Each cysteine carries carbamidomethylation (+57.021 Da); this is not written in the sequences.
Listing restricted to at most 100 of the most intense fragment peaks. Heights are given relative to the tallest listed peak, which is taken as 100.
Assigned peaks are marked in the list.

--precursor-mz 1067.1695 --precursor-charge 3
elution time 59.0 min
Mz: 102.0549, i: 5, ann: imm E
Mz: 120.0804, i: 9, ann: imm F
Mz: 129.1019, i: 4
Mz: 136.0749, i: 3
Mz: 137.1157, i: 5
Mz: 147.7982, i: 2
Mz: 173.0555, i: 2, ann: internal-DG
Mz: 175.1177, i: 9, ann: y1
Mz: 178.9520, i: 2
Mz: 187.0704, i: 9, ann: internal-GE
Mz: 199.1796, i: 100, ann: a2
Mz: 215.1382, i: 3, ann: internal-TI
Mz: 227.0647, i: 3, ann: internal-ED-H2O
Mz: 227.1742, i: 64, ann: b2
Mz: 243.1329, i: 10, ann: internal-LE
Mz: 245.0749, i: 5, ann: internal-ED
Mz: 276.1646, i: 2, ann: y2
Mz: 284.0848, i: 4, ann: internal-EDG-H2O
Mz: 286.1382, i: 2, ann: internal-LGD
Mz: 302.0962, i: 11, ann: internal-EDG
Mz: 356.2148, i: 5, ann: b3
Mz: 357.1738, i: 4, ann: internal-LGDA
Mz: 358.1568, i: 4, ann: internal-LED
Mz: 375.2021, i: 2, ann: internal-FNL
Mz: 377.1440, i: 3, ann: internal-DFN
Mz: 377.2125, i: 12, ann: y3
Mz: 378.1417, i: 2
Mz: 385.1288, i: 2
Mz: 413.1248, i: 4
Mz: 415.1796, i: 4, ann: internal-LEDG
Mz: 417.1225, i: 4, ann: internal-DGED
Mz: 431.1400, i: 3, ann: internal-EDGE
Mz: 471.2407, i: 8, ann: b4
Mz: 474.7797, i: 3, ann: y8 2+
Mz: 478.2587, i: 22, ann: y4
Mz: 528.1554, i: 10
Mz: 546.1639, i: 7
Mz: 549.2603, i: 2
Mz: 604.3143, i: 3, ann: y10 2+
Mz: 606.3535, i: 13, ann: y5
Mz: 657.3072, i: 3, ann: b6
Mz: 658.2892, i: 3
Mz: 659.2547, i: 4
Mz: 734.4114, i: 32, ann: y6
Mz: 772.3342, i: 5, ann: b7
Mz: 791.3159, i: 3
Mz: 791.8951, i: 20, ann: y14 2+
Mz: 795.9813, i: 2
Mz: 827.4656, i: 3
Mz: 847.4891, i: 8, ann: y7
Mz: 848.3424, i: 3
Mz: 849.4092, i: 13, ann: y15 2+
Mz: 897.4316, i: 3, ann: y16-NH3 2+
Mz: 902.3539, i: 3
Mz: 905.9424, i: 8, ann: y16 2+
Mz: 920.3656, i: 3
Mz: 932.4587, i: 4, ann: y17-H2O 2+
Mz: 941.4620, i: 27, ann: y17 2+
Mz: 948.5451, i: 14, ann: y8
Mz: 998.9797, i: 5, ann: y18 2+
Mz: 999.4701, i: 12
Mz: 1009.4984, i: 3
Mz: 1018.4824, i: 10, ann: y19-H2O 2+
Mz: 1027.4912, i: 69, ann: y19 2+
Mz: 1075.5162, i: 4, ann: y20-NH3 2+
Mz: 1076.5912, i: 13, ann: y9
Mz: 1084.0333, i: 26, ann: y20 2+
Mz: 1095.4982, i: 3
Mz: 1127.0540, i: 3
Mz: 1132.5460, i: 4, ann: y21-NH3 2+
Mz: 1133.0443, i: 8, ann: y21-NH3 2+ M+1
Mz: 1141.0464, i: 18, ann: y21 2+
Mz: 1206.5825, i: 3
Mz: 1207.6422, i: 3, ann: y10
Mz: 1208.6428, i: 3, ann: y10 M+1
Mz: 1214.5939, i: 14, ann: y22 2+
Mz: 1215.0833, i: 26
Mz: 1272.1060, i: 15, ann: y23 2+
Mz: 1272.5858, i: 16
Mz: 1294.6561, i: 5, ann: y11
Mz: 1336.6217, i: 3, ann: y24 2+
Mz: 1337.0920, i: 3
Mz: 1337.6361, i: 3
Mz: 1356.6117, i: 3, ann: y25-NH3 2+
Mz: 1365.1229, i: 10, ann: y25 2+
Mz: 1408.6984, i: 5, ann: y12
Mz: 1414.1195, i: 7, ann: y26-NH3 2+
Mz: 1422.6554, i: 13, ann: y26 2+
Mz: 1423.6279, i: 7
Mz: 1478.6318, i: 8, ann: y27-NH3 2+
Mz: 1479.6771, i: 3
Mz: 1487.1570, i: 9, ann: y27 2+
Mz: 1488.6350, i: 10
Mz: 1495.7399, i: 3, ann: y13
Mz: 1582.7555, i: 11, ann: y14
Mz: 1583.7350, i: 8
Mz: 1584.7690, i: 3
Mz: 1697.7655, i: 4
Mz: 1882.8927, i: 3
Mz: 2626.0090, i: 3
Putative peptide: LLEDGEDFNLGDALDSSNSMQTIQKTTTR
How sure: 99%
Modified residues: none
Formula: C132H215N37O53S
Monoisotopic mass: 3198.4987 Da
Mass error: -3.7 ppm
Share of listed intensity explained: 80%
Bond coverage: 27 of 28
Protein: Keratin, type I cytoskeletal 18 (KRT18, P05783)
Protein positions: 383-411

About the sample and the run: Organism of origin: Homo sapiens. Sample details: material: cell lysate; method: SILAC, Q Exactive; silac pair: MCF-10A vs MCF-7. The enzyme used for digestion was trypsin. How were the ions fragmented? By HCD.